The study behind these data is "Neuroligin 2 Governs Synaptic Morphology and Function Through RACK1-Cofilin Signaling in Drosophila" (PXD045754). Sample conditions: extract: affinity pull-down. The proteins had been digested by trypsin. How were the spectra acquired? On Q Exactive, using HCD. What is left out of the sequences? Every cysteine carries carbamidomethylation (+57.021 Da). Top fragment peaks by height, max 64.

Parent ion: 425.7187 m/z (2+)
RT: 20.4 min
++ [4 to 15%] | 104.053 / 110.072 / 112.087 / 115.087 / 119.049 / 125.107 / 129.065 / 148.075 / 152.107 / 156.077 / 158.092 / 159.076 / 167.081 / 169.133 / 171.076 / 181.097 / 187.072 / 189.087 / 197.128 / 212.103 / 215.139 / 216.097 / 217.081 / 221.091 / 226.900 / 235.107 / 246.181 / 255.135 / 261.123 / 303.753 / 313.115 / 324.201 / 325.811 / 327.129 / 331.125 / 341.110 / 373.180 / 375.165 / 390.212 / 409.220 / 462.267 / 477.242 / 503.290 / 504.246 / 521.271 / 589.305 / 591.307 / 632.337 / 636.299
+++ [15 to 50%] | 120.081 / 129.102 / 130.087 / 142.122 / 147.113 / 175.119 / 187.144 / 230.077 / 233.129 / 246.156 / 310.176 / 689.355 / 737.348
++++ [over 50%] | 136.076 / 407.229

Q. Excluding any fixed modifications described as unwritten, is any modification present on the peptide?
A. None to report.

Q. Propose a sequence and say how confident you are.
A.
- LTDNPYK 99%

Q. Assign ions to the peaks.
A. y(1) = 147.113 | y(2) = 310.176 | y(3) = 407.229 | y(4) = 521.271 | y(5) = 636.299 | y(6) = 737.348 | b(2) = 215.139 | y(1)-H2O = 129.102 | y(1)-NH3 = 130.087 | y(4)-NH3 = 504.246 | b(2)-H2O = 197.128 | a(2) = 187.144 | internal TDN-H2O = 313.115 | internal DNP = 327.129 | internal TDN = 331.125 | internal NPY = 375.165 | imm. Y = 136.076

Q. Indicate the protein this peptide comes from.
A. NADH dehydrogenase [ubiquinone] 1 alpha subcomplex subunit 1 (ND-MWFE, A8DYC4), residues 54 to 60 (other genes whose proteins hold it: 2).

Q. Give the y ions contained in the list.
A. y1, y2, y3, y4, y5 and y6.

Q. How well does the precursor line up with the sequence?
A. -0.5 ppm, based on a calculated m/z of 425.7189.